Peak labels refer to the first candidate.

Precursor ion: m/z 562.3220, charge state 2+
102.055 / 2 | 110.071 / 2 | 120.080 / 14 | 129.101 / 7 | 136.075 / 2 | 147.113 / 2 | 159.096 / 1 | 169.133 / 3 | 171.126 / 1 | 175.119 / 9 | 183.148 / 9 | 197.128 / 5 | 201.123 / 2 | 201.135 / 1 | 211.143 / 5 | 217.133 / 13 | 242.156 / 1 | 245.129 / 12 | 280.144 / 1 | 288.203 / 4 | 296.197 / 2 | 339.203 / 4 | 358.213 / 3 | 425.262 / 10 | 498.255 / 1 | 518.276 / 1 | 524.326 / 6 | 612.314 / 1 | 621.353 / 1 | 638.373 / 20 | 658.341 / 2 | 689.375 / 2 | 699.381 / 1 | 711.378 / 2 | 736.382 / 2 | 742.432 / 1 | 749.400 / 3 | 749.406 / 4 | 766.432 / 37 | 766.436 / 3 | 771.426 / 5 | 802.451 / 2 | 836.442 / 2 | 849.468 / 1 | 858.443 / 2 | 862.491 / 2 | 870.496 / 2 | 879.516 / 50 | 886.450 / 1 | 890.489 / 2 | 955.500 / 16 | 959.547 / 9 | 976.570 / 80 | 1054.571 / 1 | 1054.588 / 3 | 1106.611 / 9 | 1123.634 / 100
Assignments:
175.119 → y1
288.203 → y2
425.262 → y3
524.326 → y4
638.373 → y5
766.432 → y6
879.516 → y7
976.570 → y8
245.129 → b2
358.213 → b3
699.381 → b6
836.442 → b7
621.353 → y5-NH3
749.406 → y6-NH3
862.491 → y7-NH3
959.547 → y8-NH3
217.133 → a2
1123.634 → prec
183.148 → PL-CO internal
211.143 → PL internal
339.203 → PLQ internal
689.375 → PLQNVH internal
110.071 → H immonium
120.080 → F immonium
Likeliest peptide: FPLQNVHIR (high, 99%)
Formula: C52H82N16O12; Mass error: -0.3 ppm; Intensity explained: 82%; Backbone bonds with an ion: 8 of 8; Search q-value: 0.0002; Order not shown by the fragments: none

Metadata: Protein digestion was performed with trypsin.